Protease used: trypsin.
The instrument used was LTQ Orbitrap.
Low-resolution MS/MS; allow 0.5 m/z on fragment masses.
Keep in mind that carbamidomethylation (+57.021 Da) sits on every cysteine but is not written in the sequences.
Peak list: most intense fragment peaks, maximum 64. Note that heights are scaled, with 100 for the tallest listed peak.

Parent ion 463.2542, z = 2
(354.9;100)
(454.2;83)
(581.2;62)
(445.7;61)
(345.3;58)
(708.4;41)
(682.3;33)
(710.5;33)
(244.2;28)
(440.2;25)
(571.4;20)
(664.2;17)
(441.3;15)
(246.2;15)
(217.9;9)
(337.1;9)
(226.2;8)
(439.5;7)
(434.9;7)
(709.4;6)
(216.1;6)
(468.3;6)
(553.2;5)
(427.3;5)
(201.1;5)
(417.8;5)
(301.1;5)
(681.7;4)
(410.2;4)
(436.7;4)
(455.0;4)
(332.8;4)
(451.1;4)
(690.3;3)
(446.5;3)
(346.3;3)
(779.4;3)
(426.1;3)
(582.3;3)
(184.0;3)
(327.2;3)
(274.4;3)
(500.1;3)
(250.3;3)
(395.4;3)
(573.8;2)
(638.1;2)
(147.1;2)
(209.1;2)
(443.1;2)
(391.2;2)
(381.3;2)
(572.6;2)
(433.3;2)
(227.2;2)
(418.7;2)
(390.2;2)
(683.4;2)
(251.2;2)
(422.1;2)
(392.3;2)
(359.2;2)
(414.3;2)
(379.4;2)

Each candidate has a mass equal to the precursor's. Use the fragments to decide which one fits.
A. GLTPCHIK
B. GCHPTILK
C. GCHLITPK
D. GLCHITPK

Best fit: C

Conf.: 99%
Peak identities:
147.1  y1
244.2  y2
345.3  y3
571.4  y5
708.4  y6
217.9  b2
468.3  b4
581.2  b5
682.3  b6
779.4  b7
337.1  b3-H2O
664.2  b6-H2O
354.9  y6^2 or b3
440.2  y4-H2O or a4
454.2  precursor-H2O^2
582.3  b5 M+1
683.4  b6 M+1
709.4  y6 M+1